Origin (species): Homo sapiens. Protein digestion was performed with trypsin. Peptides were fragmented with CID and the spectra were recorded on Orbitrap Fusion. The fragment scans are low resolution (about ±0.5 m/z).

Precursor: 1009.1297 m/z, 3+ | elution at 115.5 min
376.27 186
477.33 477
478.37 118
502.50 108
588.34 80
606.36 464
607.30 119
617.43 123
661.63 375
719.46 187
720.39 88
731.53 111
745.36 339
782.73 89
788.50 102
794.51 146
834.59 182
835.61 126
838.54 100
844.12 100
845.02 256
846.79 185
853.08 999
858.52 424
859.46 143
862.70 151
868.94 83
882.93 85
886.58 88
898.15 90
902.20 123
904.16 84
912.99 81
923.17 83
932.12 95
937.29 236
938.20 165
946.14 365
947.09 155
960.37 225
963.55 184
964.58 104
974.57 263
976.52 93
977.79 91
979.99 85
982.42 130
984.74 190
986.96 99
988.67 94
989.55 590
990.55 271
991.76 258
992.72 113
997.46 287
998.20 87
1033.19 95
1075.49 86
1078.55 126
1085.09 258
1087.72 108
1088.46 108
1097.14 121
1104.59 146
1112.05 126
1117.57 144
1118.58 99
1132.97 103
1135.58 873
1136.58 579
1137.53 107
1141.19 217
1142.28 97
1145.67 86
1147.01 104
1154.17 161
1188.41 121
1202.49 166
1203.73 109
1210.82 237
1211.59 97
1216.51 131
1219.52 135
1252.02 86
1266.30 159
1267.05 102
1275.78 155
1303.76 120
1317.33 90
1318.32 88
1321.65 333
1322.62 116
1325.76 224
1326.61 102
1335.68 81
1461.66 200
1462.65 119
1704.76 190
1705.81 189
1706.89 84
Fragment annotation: 376.27 y1, 477.33 y2, 606.36 y3, 719.46 y4, 834.59 y5, 963.55 y6, 1078.55 y7, 1135.58 y8, 1321.65 y9, 661.63 y9++, 904.16 y13++, 1141.19 y17++, 745.36 b6, 858.52 b7, 989.55 b8, 1104.59 b9, 1219.52 b10, 1461.66 b12, 731.53 b12++, 788.50 b13++, 1704.76 b14, 853.08 b14++, 946.14 b15++, 974.57 b16++, 1154.17 b19++, 1210.82 b20++, 1325.76 b22++, 588.34 y3-H2O, 1117.57 y8-H2O, 1202.49 b10-NH3, 478.37 y2 isotope, 607.30 y3 isotope, 720.39 y4 isotope, 835.61 y5 isotope, 859.46 b7 isotope, 964.58 y6 isotope, 990.55 b8 isotope, 1136.58 y8 isotope, 1322.62 y9 isotope, 1462.65 b12 isotope, 1705.81 b14 isotope
Peptide call: (tmt)-NASDGALMDDNQNEWGDEDLETK(tmt) 99%
Mods: a TMT 6/10/11-plex tag on the N-terminus and a TMT 6/10/11-plex tag on K23 | Elemental formula: C119[13C]8H195N31[15N]2O50S | Share of listed intensity explained: 59% | Protein match: Neurogenic locus notch homolog protein 1 (NOTCH1, P46531) | Measured neutral mass: 3024.367 Da